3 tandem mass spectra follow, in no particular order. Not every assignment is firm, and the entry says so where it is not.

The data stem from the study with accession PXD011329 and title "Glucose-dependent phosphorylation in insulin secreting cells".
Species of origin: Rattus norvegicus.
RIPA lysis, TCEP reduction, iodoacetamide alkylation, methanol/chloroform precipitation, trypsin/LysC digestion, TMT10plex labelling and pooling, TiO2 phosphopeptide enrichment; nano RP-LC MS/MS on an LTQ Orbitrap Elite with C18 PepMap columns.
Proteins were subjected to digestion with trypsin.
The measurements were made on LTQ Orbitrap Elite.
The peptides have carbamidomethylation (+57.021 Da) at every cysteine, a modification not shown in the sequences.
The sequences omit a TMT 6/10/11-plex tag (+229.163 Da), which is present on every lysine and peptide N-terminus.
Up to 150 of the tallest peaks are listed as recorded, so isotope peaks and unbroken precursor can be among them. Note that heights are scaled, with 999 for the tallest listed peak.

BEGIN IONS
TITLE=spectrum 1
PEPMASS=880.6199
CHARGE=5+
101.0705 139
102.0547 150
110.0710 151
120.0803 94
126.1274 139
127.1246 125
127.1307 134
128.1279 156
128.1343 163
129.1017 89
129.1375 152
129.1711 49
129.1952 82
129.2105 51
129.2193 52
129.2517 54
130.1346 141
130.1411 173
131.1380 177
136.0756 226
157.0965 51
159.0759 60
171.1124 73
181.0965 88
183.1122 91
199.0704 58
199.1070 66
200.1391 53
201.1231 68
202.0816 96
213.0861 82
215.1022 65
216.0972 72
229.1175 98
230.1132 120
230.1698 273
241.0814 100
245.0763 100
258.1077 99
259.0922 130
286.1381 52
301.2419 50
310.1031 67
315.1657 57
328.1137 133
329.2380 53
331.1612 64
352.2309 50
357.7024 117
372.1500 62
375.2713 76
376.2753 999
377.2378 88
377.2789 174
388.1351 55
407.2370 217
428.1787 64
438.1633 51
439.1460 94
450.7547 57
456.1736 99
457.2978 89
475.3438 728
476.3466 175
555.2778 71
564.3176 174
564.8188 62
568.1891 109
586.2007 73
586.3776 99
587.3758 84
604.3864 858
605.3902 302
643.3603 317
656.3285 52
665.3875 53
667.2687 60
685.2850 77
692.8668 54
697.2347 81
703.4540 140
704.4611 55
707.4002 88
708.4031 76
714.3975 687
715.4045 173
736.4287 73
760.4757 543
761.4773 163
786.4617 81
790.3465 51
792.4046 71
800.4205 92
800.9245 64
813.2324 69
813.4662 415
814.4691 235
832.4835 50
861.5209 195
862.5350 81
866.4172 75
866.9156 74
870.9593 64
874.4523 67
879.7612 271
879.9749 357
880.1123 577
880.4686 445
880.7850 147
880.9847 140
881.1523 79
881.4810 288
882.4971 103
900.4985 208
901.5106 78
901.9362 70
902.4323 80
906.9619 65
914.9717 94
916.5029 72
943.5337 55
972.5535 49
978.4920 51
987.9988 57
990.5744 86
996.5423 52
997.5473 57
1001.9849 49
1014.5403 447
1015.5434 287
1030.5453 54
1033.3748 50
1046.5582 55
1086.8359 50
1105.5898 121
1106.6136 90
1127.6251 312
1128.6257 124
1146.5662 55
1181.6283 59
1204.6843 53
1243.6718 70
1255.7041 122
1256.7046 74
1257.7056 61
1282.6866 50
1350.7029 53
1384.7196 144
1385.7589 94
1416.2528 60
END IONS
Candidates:
  VQGEAVSNIQENTQT(+79.97)PTVQEESEEEEVDETGVEVK (low, 40%)
  VQGEAVSNIQENTQTPTVQEES(+79.97)EEEEVDETGVEVK (very low, 35%)
  VQGEAVSNIQENTQTPT(+79.97)VQEESEEEEVDETGVEVK (very low, 15%)
  VQGEAVSNIQENT(+79.97)QTPTVQEESEEEEVDETGVEVK (very low, 5%)
The site of the modification is ambiguous.
Fragment annotation, assuming the first:
101.0705	Imm-Q
102.0547	Imm-E
126.1274	reporter ion
127.1246	reporter ion
127.1307	reporter ion
128.1279	reporter ion
128.1343	reporter ion
129.1017	int. GV-CO
129.1375	reporter ion
130.1346	reporter ion
130.1411	reporter ion
131.1380	reporter ion
157.0965	int. GV
159.0759	int. TG
171.1124	int. AV
181.0965	int. PT-H2O
183.1122	int. TV-H2O
199.1070	int. PT
201.1231	int. TV
202.0816	int. SN
215.1022	int. VD
216.0972	int. NT
229.1175	int. EV
230.1132	int. TQ
230.1698	whole tag
241.0814	int. EE-H2O
245.0763	int. DE
258.1077	int. QE
259.0922	int. EE
286.1381	int. GVE
301.2419	a1
315.1657	int. SNI
329.2380	b1
352.2309	y4²⁺
372.1500	int. QEN
376.2753	y1
377.2789	y1 isotope
388.1351	int. EEE
457.2978	b2
475.3438	y2
476.3466	y2 isotope
555.2778	int. PTVQE
586.3776	y3-H2O
604.3864	y3
605.3902	y3 isotope
643.3603	b4
703.4540	y4
704.4611	y4 isotope
714.3975	b5
715.4045	b5 isotope
760.4757	y5
761.4773	y5 isotope
813.4662	b6
814.4691	b6 isotope
861.5209	y6
900.4985	b7
972.5535	y7-H2O
990.5744	y7
1014.5403	b8
1015.5434	b8 isotope
1105.5898	y8
1127.6251	b9
1128.6257	b9 isotope
1384.7196	b11

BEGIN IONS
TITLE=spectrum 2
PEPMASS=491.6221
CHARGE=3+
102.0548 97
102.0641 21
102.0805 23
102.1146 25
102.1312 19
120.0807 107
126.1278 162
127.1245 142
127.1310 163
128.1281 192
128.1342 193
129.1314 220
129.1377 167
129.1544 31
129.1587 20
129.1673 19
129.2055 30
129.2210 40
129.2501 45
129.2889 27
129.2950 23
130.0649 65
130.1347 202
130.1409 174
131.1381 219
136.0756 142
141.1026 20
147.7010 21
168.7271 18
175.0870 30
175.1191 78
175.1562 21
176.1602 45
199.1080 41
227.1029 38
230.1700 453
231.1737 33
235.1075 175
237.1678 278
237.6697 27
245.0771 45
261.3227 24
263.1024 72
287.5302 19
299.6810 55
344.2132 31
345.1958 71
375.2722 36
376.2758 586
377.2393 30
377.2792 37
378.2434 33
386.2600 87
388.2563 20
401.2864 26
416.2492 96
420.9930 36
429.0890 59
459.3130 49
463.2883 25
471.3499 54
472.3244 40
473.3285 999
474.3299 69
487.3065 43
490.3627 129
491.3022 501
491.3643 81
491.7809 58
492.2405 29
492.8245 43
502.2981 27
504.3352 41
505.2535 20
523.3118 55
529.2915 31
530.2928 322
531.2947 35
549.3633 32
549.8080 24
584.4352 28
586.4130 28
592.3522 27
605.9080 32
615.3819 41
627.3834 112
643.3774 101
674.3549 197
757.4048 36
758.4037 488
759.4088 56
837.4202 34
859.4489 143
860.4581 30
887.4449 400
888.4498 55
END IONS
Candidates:
  WNLDELPK (very high, 99%)
Source protein: Probable ATP-dependent RNA helicase DDX5 (Ddx5, A0A8I6G4Y3)
Fragment annotation:
102.0548	Imm-E
126.1278	reporter ion
127.1245	reporter ion
127.1310	reporter ion
128.1281	reporter ion
128.1342	reporter ion
129.1314	reporter ion
129.1377	reporter ion
130.1347	reporter ion
130.1409	reporter ion
131.1381	reporter ion
230.1700	whole tag
231.1737	whole tag isotope
237.1678	y2²⁺
237.6697	y2²⁺ isotope
245.0771	int. DE
376.2758	y1
377.2792	y1 isotope
388.2563	a1
416.2492	b1
473.3285	y2
474.3299	y2 isotope
502.2981	a2
530.2928	b2
531.2947	b2 isotope
586.4130	y3
615.3819	a3
643.3774	b3
758.4037	b4
759.4088	b4 isotope
859.4489	a5
860.4581	a5 isotope
887.4449	b5
888.4498	b5 isotope

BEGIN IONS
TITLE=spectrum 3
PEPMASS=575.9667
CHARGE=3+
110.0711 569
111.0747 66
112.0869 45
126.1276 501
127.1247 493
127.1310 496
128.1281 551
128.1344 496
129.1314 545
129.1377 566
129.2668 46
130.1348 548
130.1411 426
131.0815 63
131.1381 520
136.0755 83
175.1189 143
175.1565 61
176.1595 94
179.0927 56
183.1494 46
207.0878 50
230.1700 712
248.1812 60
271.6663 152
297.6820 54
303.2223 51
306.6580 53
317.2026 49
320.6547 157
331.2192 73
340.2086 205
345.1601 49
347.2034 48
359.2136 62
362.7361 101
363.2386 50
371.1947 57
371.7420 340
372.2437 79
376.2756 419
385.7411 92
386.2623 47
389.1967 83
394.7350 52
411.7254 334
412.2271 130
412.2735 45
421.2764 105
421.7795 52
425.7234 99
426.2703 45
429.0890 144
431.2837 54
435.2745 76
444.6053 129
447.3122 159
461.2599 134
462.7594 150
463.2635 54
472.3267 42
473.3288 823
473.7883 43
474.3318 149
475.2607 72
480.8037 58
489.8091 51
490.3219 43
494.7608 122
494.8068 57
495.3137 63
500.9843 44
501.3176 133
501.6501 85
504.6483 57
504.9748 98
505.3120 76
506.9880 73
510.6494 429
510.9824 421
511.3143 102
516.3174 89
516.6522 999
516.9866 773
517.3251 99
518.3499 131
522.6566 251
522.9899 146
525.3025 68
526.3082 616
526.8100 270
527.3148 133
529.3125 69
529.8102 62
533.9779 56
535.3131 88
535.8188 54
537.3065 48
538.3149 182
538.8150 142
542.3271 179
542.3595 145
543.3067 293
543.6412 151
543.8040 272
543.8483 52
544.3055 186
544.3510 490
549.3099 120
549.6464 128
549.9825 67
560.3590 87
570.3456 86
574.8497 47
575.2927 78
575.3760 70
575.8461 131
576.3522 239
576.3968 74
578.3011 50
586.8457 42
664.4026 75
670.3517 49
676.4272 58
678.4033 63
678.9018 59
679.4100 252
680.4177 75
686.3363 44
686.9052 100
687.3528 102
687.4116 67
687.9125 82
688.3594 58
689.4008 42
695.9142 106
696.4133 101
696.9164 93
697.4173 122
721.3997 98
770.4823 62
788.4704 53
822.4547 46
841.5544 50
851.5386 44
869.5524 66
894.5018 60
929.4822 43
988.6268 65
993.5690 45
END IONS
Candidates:
  SRS(+79.97)PIVHS(+79.97)PK (high, 95%)
Fragment annotation:
110.0711	Imm-H
111.0747	Imm-H isotope
112.0869	Imm-R-NH3
126.1276	reporter ion
127.1247	reporter ion
127.1310	reporter ion
128.1281	reporter ion
128.1344	reporter ion
129.1314	reporter ion
129.1377	reporter ion
130.1348	reporter ion
130.1411	reporter ion
131.1381	reporter ion
230.1700	whole tag
271.6663	b3-H3PO4²⁺
317.2026	b1
320.6547	b3²⁺
340.2086	y4-H3PO4²⁺
376.2756	y1
389.1967	y4²⁺
425.7234	b5²⁺
426.2703	b6-H3PO4²⁺
473.3288	y2
474.3318	y2 isotope
475.2607	b6²⁺
542.3271	b3-H3PO4
543.3067	precursor-H3PO4³⁺
543.6412	precursor-H3PO4³⁺ isotope
578.3011	b8-H3PO4²⁺
679.4100	y4-H3PO4
680.4177	y4-H3PO4 isotope
851.5386	b6-H3PO4